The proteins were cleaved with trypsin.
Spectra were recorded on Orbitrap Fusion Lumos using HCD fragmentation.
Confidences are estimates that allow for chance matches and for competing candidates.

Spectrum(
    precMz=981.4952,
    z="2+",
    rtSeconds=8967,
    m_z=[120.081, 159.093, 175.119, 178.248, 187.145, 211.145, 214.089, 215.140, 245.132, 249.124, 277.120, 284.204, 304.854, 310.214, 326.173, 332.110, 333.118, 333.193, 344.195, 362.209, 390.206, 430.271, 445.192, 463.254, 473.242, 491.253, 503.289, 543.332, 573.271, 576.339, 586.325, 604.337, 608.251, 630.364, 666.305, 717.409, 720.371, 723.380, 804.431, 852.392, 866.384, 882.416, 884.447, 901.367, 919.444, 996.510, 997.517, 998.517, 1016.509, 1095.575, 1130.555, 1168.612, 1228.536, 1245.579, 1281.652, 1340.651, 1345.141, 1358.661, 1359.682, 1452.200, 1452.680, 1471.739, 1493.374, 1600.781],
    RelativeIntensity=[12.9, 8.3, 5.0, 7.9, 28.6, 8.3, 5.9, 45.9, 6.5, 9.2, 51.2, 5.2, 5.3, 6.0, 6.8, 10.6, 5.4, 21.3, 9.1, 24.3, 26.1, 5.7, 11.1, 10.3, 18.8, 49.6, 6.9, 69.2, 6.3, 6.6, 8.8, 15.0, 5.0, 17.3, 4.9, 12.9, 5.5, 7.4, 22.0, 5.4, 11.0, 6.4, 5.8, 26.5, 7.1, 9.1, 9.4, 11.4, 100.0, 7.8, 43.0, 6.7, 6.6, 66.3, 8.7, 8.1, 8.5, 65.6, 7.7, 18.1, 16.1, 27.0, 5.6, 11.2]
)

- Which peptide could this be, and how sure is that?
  {"TLFEIIDNPDSSSPLWK": 0.99}

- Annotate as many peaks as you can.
  120.081 imm F, 159.093 imm W, 187.145 a2, 211.145 internal-PL, 215.140 b2, 249.124 internal-FE-CO, 277.120 internal-FE, 333.193 y2, 344.195 b3-H2O, 362.209 b3, 390.206 internal-LFE, 463.254 a4, 473.242 b4-H2O, 491.253 b4, 503.289 internal-LFEI, 543.332 y4, 576.339 a5, 586.325 b5-H2O, 604.337 b5, 630.364 y5, 804.431 y7, 919.444 y8, 1016.509 y9, 1130.555 y10, 1228.536 y11-NH3, 1340.651 y12-H2O, 1358.661 y12, 1471.739 y13, 1600.781 y14

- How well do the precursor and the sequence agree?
  -1.2 ppm, based on a calculated m/z of 981.4964.